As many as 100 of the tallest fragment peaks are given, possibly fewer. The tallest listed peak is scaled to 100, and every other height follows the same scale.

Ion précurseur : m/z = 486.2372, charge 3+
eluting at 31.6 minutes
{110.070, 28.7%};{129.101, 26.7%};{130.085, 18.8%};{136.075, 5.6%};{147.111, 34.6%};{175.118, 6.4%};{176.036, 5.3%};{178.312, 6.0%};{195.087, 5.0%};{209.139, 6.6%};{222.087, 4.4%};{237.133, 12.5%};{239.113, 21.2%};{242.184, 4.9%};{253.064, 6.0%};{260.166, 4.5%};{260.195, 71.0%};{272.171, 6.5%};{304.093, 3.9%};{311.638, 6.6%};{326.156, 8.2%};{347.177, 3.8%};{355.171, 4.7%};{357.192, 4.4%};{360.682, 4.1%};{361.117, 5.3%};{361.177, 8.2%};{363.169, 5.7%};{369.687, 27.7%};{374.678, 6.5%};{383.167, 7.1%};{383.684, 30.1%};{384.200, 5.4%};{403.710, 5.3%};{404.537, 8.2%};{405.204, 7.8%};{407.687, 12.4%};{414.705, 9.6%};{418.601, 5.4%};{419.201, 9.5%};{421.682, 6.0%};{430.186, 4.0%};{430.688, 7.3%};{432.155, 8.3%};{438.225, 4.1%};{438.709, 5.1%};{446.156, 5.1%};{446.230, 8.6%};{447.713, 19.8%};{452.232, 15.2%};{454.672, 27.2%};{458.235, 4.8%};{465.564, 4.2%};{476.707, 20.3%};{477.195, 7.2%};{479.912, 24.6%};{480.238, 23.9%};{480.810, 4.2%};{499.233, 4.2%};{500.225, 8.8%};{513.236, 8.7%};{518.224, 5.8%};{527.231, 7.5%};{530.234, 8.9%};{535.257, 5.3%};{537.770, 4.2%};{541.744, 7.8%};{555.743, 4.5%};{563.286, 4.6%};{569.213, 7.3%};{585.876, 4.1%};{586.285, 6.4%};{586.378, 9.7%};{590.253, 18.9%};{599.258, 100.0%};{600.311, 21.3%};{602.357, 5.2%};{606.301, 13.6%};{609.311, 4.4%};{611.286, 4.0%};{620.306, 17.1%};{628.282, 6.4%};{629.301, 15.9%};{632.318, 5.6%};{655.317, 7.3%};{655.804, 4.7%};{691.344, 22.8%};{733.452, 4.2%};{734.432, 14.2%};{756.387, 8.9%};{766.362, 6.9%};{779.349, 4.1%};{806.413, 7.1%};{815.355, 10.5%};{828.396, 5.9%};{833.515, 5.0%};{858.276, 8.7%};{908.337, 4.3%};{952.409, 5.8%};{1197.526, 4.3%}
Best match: SGTHFVHAGMGDIK (50%) / SGTHFVHAGMGDLK (50%)
Neutral mass: 1455.690 Da
Peak annotations under the best match: 147.111 [y1] | 260.195 [y2] | 563.286 [y5] | 620.306 [y6] | 691.344 [y7] | 828.396 [y8] | 414.705 [y8 2+] | 537.770 [y10 2+] | 606.301 [y11 2+] | 404.537 [y11 3+] | 383.167 [b4] | 530.234 [b5] | 629.301 [b6] | 766.362 [b7] | 383.684 [b7 2+] | 419.201 [b8 2+] | 447.713 [b9 2+] | 513.236 [b10 2+] | 541.744 [b11 2+] | 1197.526 [b12] | 599.258 [b12 2+] | 655.804 [b13 2+] | 129.101 [y1-H2O] | 130.085 [y1-NH3] | 242.184 [y2-H2O] | 611.286 [b6-H2O] | 374.678 [b7-H2O 2+] | 438.709 [b9-H2O 2+] | 590.253 [b12-H2O 2+] | 355.171 [a4] | 480.238 [parent-H2O 3+] | 209.139 [internal VH-CO] | 237.133 [internal VH] | 239.113 [internal TH] | 304.093 [internal MGD] | 361.117 [internal GMGD] | 384.200 [internal HFV] | 110.070 [immonium H]

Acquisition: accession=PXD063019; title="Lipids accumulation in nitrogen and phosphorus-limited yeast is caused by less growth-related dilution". Species listed for the study: Yarrowia lipolytica and Rhodotorula toruloides. Conditions of this sample: strain: IFO0880; material: cells; method: label-free data-dependent acquisition, Orbitrap Fusion Lumos. Enzymatic digestion was performed using trypsin. The fragmentation method was HCD.